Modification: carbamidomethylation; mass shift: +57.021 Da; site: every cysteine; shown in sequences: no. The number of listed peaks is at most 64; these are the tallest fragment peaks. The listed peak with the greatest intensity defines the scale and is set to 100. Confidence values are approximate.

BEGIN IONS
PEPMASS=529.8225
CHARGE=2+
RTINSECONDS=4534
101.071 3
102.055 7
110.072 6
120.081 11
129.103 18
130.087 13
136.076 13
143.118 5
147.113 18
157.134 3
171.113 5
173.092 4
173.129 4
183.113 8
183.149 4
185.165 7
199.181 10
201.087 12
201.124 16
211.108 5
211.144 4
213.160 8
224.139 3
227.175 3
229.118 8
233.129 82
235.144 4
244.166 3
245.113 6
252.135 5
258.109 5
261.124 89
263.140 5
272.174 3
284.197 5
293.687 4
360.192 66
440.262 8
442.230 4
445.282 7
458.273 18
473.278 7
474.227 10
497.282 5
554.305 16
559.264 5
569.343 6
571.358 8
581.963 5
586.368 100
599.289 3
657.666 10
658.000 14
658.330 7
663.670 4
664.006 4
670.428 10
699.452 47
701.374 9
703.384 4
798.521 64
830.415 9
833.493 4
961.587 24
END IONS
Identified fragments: 147.113 is y1; 586.368 is y5; 293.687 is y5++; 699.452 is y6; 798.521 is y7; 961.587 is y8; 261.124 is b2; 360.192 is b3; 473.278 is b4; 129.103 is y1-H2O; 130.087 is y1-NH3; 569.343 is y5-NH3; 233.129 is a2; 445.282 is a4; 183.149 is LP-CO internal; 185.165 is VL-CO internal; 211.144 is LP internal; 213.160 is VL internal; 235.144 is YV-CO internal; 263.140 is YV internal; 440.262 is PSVR internal; 136.076 is Imm-Y
Best match: PYVLPSVRK
Confidence in the match: very strong, 99%
Modified residues: none
Theoretical neutral mass: 1057.6284 Da
Intensity explained: 67%
Protein match: Aspartate aminotransferase, mitochondrial (GOT2, P00505)
Species: Homo sapiens
Neutral mass: 1057.630 Da

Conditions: The sample was taken from Homo sapiens. Sample details: method: Q Exactive, LC-MS/MS. Digestion of the proteins employed trypsin. Fragmentation = HCD.